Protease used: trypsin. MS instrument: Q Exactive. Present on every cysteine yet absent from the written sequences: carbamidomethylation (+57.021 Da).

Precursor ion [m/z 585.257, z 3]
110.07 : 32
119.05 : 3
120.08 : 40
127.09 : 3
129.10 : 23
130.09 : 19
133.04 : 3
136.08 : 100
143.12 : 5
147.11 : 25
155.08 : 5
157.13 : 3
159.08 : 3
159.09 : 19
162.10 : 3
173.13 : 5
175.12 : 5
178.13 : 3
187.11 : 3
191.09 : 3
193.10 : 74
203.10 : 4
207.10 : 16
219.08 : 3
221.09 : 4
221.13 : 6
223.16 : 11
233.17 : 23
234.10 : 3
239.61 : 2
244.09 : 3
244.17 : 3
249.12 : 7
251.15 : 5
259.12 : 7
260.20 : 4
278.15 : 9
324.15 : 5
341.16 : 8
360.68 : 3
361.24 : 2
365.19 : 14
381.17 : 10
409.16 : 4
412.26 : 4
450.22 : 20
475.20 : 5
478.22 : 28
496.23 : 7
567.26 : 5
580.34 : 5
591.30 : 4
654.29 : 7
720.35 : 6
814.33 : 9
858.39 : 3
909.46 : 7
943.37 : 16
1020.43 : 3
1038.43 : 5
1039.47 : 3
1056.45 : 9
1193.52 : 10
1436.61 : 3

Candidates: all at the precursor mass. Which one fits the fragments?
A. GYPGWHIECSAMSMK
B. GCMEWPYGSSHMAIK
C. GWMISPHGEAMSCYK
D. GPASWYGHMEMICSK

Option A, GYPGWHIECSAMSMK. Ion matches (b and y): 12 for A, 2 for B, 1 for C and 2 for D.

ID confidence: 0.99
Fragment assignments: 110.07 (H immonium), 127.09 (int PG-CO), 129.10 (y1-H2O), 130.09 (y1-NH3), 133.04 (C(cam) immonium), 136.08 (Y immonium), 147.11 (y1), 155.08 (int PG), 159.08 (int SA), 159.09 (W immonium), 191.09 (int MS-CO), 193.10 (a2), 219.08 (int MS), 221.09 (b2), 223.16 (int HI-CO), 239.61 (y4-H2O++), 251.15 (int HI), 278.15 (y2), 324.15 (int WH), 341.16 (int PGW), 365.19 (y3), 381.17 (int GWH), 478.22 (y4-H2O), 496.23 (y4), 567.26 (y5), 591.30 (int PGWHI), 654.29 (y6), 720.35 (int PGWHIE), 814.33 (y7), 943.37 (y8), 1038.43 (y9-H2O), 1056.45 (y9), 1193.52 (y10), 1436.61 (y12)